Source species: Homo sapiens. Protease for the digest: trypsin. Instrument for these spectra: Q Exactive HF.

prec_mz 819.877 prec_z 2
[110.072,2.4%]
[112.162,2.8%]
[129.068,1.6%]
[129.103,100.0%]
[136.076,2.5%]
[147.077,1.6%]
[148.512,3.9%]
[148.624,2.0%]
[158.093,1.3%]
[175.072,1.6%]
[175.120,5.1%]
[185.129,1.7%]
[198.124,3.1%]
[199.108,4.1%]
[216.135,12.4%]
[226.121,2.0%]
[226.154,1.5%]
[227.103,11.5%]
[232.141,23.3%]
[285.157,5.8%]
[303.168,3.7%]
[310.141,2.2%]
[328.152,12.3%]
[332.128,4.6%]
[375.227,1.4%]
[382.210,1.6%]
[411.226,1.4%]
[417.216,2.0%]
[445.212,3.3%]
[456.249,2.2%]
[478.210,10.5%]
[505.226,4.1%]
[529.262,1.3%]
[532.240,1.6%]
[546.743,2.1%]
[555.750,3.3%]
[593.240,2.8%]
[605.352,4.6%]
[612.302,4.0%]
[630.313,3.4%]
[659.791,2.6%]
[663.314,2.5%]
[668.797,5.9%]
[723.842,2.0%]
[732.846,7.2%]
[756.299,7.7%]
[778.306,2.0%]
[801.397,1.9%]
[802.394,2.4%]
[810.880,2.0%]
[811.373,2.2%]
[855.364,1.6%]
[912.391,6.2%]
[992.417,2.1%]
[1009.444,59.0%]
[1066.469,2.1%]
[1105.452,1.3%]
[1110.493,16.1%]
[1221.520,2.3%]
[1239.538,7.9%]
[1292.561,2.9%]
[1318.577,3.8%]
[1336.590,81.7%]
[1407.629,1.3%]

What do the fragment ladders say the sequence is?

Precursor at m/z 819.877 and 2+, hence neutral mass 1637.739 Da.

y ions: C-terminus first, starting mass water plus a proton (19.018):
y1 175.120: +156.102 = R
y2 232.141: +57.021 = G
y4 478.210: +246.069 = a gap that fits D + M (order open)
y5 593.240: +115.030 = D
y6 756.299: +163.059 = Y
y7 855.364: +99.065 = V
y8 912.391: +57.027 = G
y9 1009.444: +97.053 = P
y10 1110.493: +101.049 = T
y11 1239.538: +129.045 = E
y12 1336.590: +97.052 = P
MH+ exceeds the last y ion by 302.16, corresponding to an open gap

b ladder, starting at 1.007 for a proton, read from the N-terminus:
b2 175.072: +174.065 = possibly S + S
b3 303.168: +128.096 = K
b5 529.262: +226.094 = a gap that fits E + P (order open)
b6 630.313: +101.051 = T

Putting the steps together: (174.065 Da)KPETPGVYD(246.069 Da)GR. This is not a full sequence.

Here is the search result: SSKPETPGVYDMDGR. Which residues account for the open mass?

- SS: calculated 174.064, observed 174.065
- MD: calculated 246.067, observed 246.069
The peptide's calculated mass is 1637.736 Da.

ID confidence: very high, 99%
Fragment matches:
y1	175.120
y2	232.141
y4	478.210
y5	593.240
y6	756.299
y7	855.364
y8	912.391
y9	1009.444
y9(2+)	505.226
y10	1110.493
y10(2+)	555.750
y11	1239.538
y12	1336.590
y12(2+)	668.797
y13(2+)	732.846
b2	175.072
b3	303.168
b5	529.262
b6	630.313
y1-17	158.093
y9-17	992.417
y10-18(2+)	546.743
y11-18	1221.520
y12-18	1318.577
y12-18(2+)	659.791
y13-18(2+)	723.842
b3-18	285.157
b4-18	382.210
b6-18	612.302
a2	147.077
p-18(2+)	810.880
internal-SK-18	198.124
internal-TP	199.108
internal-SK	216.135
internal-KP	226.154
internal-PE	227.103
internal-PET-18	310.141
internal-PET	328.152
internal-PGVY	417.216
internal-KPET	456.249
internal-PGVYD	532.240
immonium Y	136.076